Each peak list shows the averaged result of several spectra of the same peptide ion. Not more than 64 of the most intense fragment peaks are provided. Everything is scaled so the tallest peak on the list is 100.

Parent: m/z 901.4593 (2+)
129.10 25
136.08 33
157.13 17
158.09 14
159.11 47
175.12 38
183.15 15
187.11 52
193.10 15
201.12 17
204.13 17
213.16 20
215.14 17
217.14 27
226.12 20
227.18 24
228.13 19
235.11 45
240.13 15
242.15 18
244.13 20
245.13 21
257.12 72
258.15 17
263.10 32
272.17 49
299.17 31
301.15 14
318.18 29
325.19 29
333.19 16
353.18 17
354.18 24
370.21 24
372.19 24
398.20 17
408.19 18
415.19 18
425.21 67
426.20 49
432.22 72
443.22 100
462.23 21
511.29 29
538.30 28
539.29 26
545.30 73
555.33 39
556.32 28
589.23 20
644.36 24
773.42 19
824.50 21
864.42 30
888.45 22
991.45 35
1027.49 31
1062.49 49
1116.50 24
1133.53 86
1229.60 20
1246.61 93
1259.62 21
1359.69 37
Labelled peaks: 129.10 = y1-H2O; 159.11 = a2; 187.11 = b2; 204.13 = y2; 213.16 = int VL; 227.18 = int II; 228.13 = int LN; 240.13 = b3-H2O; 257.12 = int ANA; 258.15 = b3; 299.17 = int NAI; 301.15 = y3-NH3; 318.18 = y3; 354.18 = b4-H2O; 370.21 = int ANAI; 372.19 = b4; 425.21 = b5-H2O; 426.20 = b5-NH3; 432.22 = y4; 443.22 = b5; 538.30 = b6-H2O; 539.29 = b6-NH3; 545.30 = y5; 773.42 = y7; 888.45 = y8; 991.45 = y9; 1062.49 = y10; 1116.50 = y11-NH3; 1133.53 = y11; 1246.61 = y12; 1359.69 = y13
Interpretation: SVANAIIAACDEVLNNGK, 99%
Modifications: none
Elemental formula: C75H128N22O27S
Theoretical neutral mass: 1800.9040 Da
Explained intensity: 61%
Bond coverage: 14 of 17
Source protein: Aspartate ammonia-lyase (aspA, P0AC38)
Species: Escherichia coli
Order taken from the database: S1-V2, E12-V13, G17-K18

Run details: organism=Escherichia coli. Peptide fragmentation: HCD.